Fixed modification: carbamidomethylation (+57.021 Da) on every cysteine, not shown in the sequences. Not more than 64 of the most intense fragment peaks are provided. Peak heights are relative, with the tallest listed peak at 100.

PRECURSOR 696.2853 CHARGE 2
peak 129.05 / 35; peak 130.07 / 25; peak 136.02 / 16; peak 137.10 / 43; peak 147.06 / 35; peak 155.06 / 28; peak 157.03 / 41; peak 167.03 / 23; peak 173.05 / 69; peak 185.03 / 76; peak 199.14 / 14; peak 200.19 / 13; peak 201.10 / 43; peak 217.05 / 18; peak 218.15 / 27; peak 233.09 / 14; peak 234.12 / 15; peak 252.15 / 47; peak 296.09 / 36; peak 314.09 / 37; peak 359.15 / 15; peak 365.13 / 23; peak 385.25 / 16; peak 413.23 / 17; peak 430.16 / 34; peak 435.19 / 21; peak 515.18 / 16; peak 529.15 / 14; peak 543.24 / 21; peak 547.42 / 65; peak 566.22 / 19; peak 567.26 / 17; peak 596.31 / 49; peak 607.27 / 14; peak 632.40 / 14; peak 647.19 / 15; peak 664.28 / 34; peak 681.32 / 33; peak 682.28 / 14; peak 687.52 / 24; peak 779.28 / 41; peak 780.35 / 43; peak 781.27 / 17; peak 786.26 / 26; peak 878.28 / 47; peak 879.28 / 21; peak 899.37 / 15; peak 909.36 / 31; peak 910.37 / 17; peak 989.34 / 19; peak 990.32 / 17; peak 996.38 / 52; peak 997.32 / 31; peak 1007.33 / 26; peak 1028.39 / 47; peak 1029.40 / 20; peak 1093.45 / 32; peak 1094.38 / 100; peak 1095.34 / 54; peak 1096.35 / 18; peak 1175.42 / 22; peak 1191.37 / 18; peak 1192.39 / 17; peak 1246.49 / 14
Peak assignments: 155.06 (y1 +K[Label:13C(6)15N(2)]), 252.15 (y2 +P), 664.28 (y5 +MNS[Phospho]), 779.28 (y6 +D), 878.28 (y7 +V), 1007.33 (y8 +E), 1094.38 (y9 +S), 1191.37 (y10 +P), 596.31 (y10(2+)), 201.10 (b2 +AE), 385.25 (b4 +PS), 137.10 (y1-H2O), 234.12 (y2-H2O), 435.19 (y4-H3PO4), 515.18 (y4-H2O), 566.22 (y5-H3PO4), 681.32 (y6-H3PO4), 780.35 (y7-H3PO4), 909.36 (y8-H3PO4), 989.34 (y8-H2O), 996.38 (y9-H3PO4), 1093.45 (y10-H3PO4), 173.05 (a2), 687.52 (precursor-H2O(2+)), 682.28 (y6-H3PO4 M+1), 781.27 (y7-H3PO4 M+1), 879.28 (y7 M+1), 910.37 (y8-H3PO4 M+1), 997.32 (y9-H3PO4 M+1), 1095.34 (y9 M+1), 1192.39 (y10 M+1)
First choice: AEPSEVDMNS[Phospho]PK[Label:13C(6)15N(2)] (99%)
Modified residues: phosphorylation on S10 and a heavy SILAC label on K12
Elemental formula: C47[13C]6H87N12[15N]2O25PS
Theoretical neutral mass: 1390.5567 Da
Mass error: -0.5 ppm
Intensity explained: 55%
Cleavages seen: 8 of 11
Source protein: Nucleolar RNA helicase 2 (DDX21, Q9NR30)
Residues: 62-73
Neutral mass: 1390.556 Da
Order not shown by the fragments: A1-E2, M8-S10

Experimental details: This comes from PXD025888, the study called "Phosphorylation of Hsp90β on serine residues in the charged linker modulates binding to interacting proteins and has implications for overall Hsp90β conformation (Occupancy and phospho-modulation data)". The sample was prepared from Homo sapiens. Instrument of acquisition: Orbitrap Fusion. Fragment m/z values are accurate only to about 0.5.